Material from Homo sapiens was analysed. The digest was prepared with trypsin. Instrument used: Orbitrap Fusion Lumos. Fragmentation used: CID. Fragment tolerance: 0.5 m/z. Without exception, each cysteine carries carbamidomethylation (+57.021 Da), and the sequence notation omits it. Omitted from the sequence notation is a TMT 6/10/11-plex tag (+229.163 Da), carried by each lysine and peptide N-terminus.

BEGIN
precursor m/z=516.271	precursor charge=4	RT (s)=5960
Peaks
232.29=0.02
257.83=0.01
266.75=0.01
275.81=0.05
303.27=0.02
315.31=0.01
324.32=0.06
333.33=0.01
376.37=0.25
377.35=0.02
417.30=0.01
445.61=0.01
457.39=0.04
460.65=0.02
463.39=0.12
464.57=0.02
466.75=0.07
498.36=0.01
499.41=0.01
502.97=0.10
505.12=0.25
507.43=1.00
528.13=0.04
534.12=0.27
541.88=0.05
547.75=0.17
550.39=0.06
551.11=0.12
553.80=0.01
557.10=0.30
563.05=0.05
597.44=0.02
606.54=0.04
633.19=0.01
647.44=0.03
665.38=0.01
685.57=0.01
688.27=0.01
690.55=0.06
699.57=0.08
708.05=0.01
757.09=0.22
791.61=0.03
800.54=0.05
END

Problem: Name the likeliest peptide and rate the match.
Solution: LHCLHFSSWDSSK
Assignment confidence: almost certain, 99%
Close rivals: none

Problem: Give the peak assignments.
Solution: {"y2 2+": 232.29, "y3 2+": 275.81, "y1": 376.37, "y2": 463.39, "y2 iso1": 464.57, "b10 3+ or y7-NH3 2+": 505.12, "b11 3+": 534.12, "y3": 550.39, "b12-H2O 3+": 557.10, "b8-H2O 2+": 597.44, "b8 2+": 606.54, "y4-H2O": 647.44, "b9-H2O 2+": 690.55, "b9 2+": 699.57, "b10 2+": 757.09, "b11 2+": 800.54}